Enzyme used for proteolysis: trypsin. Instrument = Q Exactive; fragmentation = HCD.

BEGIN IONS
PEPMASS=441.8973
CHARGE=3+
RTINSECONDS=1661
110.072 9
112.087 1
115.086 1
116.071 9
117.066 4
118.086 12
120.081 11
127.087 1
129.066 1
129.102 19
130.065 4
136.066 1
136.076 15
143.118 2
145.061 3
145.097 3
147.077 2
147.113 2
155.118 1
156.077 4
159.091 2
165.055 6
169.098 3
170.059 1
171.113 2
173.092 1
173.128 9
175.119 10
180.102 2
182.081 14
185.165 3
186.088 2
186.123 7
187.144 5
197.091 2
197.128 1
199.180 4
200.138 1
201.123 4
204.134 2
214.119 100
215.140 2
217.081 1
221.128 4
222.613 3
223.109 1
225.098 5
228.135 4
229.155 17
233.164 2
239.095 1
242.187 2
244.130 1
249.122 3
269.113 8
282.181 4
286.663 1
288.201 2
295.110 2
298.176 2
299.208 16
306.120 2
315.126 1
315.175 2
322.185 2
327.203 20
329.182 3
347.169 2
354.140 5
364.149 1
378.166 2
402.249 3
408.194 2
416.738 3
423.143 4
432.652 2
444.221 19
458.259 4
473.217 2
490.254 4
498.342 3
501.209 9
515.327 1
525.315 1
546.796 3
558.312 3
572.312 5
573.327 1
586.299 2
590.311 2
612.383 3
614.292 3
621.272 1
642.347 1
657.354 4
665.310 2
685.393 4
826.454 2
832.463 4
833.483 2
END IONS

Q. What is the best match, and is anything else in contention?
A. GSSLM(ox)FLKPGDR
Match confidence: near certain, 99%

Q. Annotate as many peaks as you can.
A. 444.221 is y4 | 120.081 is imm(F) | 175.119 is y1 | 572.312 is y5 | 117.066 is a2 | 490.254 is y8 2+ | 832.463 is y7 | 685.393 is y6 | 458.259 is y8-CH4SO 2+ | 222.613 is y4 2+ | 145.061 is b2 | 558.312 is y10-CH4SO 2+ | 416.738 is y7 2+ | 546.796 is y9 2+ | 590.311 is y10 2+ | 347.169 is y3 | 112.087 is imm(R-NH3) | 286.663 is y5 2+ | 621.272 is b6-H2O

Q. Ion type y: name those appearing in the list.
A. y1, y3, y4, y5, y6, y7, y8, y9 and y10.

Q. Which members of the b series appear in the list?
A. b2.

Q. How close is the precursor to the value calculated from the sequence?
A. The m/z calculates to 441.8957, so the error is +3.6 ppm.